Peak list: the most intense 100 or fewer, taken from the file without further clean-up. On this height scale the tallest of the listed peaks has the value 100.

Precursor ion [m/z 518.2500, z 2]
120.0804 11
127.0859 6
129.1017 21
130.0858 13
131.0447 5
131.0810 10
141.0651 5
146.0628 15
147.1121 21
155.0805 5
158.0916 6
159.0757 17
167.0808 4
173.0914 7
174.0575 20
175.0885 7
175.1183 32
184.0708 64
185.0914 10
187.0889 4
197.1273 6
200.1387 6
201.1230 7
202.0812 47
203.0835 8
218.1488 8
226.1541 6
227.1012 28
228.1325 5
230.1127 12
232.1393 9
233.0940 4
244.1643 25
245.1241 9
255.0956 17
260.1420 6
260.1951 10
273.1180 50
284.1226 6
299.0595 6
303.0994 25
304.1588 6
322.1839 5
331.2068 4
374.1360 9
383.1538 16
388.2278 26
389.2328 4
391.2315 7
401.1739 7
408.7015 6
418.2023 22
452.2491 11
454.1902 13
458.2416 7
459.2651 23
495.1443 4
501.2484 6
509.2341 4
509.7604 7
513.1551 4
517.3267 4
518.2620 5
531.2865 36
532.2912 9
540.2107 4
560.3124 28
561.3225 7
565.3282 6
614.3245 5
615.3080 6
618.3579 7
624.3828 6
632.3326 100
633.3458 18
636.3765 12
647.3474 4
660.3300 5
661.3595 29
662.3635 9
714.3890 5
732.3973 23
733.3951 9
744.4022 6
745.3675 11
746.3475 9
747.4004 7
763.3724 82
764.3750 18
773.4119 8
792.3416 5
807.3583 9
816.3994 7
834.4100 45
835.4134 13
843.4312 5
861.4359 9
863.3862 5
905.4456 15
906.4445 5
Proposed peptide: (carb)-SAAMTLNER (0.90)
Modifications: carbamylation on the N-terminus; Monoisotopic mass: 1034.4815 Da; Matched intensity: 47%; From protein: Bcl-2-associated transcription factor 1 (BCLAF1, Q9NYF8); Stretches of unproven order: none
Fragment ions: 632.3326 (y5), 763.3724 (y6), 184.0708 (b2-H2O), 273.1180 (b3), 202.0812 (b2), 834.4100 (y7), 531.2865 (y4), 175.1183 (y1), 418.2023 (y3), 764.3750 (y6 M+1), 905.4456 (y8), 835.4134 (y7 M+1), 745.3675 (y6-H2O), 245.1241 (a3), 746.3475 (y6-NH3), 532.2912 (y4 M+1), 203.0835 (int(AM)), 401.1739 (y3-NH3), 175.0885 (int(AM-CO)), 816.3994 (y7-H2O), 200.1387 (int(LN-CO)), 304.1588 (y2), 158.0916 (y1-NH3), 615.3080 (y5-NH3), 408.7015 (y7-H2O^2), 228.1325 (int(LN)), 131.0447 (b1), 614.3245 (y5-H2O), 906.4445 (y8 M+1), 233.0940 (int(MT))

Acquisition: The material is from Homo sapiens. Experimental condition: run type: fraction series; strain: HEK293; material: cells; dose: 1 mg peptide; fraction: 01. Digestion of the proteins employed trypsin. For these spectra the fragmentation method was HCD.